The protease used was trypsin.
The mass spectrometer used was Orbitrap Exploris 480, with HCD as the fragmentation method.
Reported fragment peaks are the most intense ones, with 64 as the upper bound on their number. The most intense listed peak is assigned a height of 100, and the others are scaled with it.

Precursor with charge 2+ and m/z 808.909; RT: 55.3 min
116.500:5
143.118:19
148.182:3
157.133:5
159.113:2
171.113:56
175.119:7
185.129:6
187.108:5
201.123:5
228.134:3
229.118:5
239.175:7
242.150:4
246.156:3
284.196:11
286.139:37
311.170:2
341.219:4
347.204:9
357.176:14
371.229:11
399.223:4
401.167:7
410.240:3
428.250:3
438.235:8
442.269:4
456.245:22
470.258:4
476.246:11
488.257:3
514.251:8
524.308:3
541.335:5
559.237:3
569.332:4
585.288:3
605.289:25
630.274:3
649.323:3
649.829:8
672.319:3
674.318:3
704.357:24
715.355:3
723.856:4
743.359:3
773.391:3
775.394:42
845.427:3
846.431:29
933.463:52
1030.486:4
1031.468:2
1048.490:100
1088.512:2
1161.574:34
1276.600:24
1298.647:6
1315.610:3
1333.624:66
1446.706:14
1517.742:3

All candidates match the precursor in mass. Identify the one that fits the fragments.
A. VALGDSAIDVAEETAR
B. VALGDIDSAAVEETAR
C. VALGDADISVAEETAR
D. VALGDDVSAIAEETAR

Answer: B

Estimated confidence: 99%
Ions assigned: a_2 at 143.118; int. AL-CO at 157.133; b_2 at 171.113; y_1 at 175.119; int. AL at 185.129; int. DI-CO at 201.123; int. DI at 229.118; int. ALG at 242.150; y_2 at 246.156; b_3 at 284.196; int. LGD at 286.139; b_4 at 341.219; y_3 at 347.204; int. ALGD at 357.176; int. LGDI at 399.223; int. GDID at 401.167; a_5 at 428.250; b_5-H2O at 438.235; b_5 at 456.245; y_4 at 476.246; a_6 at 541.335; b_6 at 569.332; y_5 at 605.289; y_6 at 704.357; y_14(2+) at 723.856; y_7 at 775.394; y_8 at 846.431; y_9 at 933.463; y_10-H2O at 1030.486; y_10-NH3 at 1031.468; y_10 at 1048.490; y_11 at 1161.574; y_12 at 1276.600; y_13-H2O at 1315.610; y_13 at 1333.624; y_14 at 1446.706; y_15 at 1517.742